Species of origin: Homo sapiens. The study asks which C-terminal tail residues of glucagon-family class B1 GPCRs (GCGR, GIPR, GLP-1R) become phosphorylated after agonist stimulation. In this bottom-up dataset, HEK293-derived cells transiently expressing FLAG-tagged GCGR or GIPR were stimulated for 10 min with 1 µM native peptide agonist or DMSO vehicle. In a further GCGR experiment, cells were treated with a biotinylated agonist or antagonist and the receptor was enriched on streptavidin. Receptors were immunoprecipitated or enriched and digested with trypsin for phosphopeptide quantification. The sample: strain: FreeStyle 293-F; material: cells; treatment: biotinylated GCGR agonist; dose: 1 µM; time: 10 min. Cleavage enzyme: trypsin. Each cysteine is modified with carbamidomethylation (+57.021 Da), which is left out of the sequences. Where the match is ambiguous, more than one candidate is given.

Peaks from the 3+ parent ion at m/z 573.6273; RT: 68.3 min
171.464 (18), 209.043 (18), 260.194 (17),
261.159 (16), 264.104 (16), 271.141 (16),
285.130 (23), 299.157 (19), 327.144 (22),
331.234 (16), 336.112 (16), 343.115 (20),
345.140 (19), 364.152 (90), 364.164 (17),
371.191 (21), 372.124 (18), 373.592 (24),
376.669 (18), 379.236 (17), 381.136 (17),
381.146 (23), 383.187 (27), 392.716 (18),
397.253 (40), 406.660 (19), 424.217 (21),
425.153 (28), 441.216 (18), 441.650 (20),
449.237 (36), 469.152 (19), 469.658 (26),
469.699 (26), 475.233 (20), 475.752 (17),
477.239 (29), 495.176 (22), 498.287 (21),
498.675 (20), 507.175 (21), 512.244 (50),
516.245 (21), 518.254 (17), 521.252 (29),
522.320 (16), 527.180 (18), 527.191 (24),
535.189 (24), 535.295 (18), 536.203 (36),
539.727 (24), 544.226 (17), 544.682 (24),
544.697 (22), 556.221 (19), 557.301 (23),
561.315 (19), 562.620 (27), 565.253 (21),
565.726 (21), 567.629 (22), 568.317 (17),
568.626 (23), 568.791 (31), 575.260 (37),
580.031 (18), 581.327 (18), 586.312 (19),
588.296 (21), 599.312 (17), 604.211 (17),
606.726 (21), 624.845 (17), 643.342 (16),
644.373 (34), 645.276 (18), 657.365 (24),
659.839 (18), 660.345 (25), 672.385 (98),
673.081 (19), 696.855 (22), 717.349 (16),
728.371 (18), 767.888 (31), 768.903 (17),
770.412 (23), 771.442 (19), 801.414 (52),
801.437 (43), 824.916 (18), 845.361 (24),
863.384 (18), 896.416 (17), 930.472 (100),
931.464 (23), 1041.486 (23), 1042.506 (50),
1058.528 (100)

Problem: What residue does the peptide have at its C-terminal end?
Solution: Lysine [K].

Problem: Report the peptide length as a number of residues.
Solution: 14 amino acid residues.

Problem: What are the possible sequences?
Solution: ALTDFIQEEFQHLK, 0.99

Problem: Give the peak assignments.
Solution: 1058.528 (y8), 930.472 (y7), 672.385 (y5), 364.152 (internal TDF), 801.437 (y6), 397.253 (y3), 767.888 (y12(2+)), 521.252 (y8-17(2+)), 477.239 (internal LTDF), 383.187 (b4-18), 660.345 (y10(2+) iso1), 1041.486 (y8-17), 567.629 (p-18(3+)), 371.191 (internal IQE), 586.312 (y9(2+)), 659.839 (y10(2+)), 260.194 (y2), 717.349 (y11(2+)), 643.342 (b6-18)

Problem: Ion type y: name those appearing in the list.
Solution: y2, y3, y5, y6, y7, y8, y9, y10, y11 and y12.

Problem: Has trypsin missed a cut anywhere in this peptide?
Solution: No site was missed.